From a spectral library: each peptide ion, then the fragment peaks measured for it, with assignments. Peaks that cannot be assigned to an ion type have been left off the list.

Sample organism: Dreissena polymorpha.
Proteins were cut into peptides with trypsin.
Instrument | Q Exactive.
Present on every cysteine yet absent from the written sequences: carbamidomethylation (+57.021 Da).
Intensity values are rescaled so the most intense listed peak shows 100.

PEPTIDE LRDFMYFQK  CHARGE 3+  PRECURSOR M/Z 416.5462
101.071, 17 <imm(Q)>
104.053, 56 <imm(M)>
112.087, 3 <imm(R-NH3)>
120.081, 99 <imm(F)>
129.102, 36 <y1-H2O>
130.086, 17 <y1-NH3>
136.076, 100 <imm(Y)>
147.113, 26 <y1>
193.113, 3 <b3 2+>
253.167, 13 <b2-NH3>
257.160, 22 <y2-H2O>
258.144, 37 <y2-NH3>
270.192, 7 <b2>
275.171, 18 <y2>
276.134, 22 <int(FQ)>
283.144, 18 <int(YF-CO)>
311.137, 8 <int(YF)>
368.192, 3 <b3-NH3>
385.219, 65 <b3>
422.239, 30 <y3>
504.293, 35 <a4>
532.287, 56 <b4>
585.303, 26 <y4>
635.333, 23 <a5>
663.326, 28 <b5>
ID confidence: 0.99

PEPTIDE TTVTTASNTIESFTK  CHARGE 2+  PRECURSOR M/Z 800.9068
120.081, 99 <imm(F)>
129.102, 85 <y1-H2O>
130.086, 42 <y1-NH3>
147.113, 40 <y1>
173.128, 20 <int(TV-CO)>
175.107, 30 <a2>
185.092, 100 <b2-H2O>
201.122, 35 <int(TV)>
203.102, 58 <b2>
215.139, 17 <int(TI)>
248.160, 21 <y2>
284.160, 61 <b3-H2O>
302.171, 16 <b3>
482.264, 31 <y4>
611.302, 35 <y5>
825.430, 14 <y7>
939.471, 23 <y8>
1009.499, 26 <y9-NH3>
1026.514, 64 <y9>
1097.552, 51 <y10>
1198.598, 49 <y11>
1299.636, 60 <y12>
1398.705, 17 <y13>
ID confidence: 0.99